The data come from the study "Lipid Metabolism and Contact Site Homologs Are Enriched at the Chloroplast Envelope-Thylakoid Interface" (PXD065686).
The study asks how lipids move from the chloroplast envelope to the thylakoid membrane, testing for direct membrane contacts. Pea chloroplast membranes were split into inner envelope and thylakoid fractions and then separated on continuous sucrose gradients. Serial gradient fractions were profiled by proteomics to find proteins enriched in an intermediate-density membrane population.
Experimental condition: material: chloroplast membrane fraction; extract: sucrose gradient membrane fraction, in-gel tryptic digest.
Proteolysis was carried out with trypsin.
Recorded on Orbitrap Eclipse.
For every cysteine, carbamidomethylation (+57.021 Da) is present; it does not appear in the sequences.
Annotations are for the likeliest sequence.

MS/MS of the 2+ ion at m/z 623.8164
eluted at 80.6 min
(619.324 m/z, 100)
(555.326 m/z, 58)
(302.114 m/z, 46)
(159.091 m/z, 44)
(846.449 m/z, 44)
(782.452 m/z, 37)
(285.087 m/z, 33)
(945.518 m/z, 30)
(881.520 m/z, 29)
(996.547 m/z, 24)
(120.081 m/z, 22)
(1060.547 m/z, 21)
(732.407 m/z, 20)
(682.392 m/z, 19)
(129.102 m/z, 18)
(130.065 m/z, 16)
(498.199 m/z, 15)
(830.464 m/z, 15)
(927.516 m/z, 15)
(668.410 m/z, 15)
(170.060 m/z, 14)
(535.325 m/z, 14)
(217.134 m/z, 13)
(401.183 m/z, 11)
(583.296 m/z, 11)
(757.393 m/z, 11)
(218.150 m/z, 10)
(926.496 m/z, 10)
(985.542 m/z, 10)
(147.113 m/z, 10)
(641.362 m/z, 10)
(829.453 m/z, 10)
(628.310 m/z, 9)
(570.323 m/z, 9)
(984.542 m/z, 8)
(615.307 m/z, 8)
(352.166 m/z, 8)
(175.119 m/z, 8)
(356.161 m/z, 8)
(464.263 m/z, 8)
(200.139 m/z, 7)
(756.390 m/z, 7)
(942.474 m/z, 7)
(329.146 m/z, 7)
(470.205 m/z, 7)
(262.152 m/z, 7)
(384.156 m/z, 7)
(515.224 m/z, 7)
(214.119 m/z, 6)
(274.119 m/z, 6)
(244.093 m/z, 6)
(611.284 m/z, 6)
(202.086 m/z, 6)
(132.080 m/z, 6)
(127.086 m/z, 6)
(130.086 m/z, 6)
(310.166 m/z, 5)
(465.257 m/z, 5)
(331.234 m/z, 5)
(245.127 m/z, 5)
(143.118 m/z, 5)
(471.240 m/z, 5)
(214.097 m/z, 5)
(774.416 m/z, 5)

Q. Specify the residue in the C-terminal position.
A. Arginine (R)

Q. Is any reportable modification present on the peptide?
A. Yes, namely oxidation on M7.

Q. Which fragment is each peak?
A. {"619.324": "y5", "555.326": "y5-CH4SO", "302.114": "b2", "159.091": "immonium W", "846.449": "y7", "782.452": "y7-CH4SO", "945.518": "y8", "881.520": "y8-CH4SO", "996.547": "y9-CH4SO", "1060.547": "y9", "732.407": "y6", "498.199": "b4-NH3", "927.516": "y8-H2O", "668.410": "y6-CH4SO", "401.183": "b3", "628.310": "b5", "615.307": "precursor-NH3++", "175.119": "y1", "464.263": "y8-H2O++", "329.146": "internal DVN", "262.152": "y2", "515.224": "b4", "214.119": "internal VN", "274.119": "a2", "611.284": "b5-NH3", "310.166": "y5++", "245.127": "y2-NH3"}

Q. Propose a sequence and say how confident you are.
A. WDVNLPM(+15.99)LSR
Confidence: almost certain, 99%
Other candidates: -
Apparently also in the isolation window: KLEQAADQGPFFGFIAK/3 at m/z 623.00, with y1 147.113, y2 218.150, y3 331.234, y5 535.325, b5 570.323, b6 641.362, y6 682.392, b7 756.390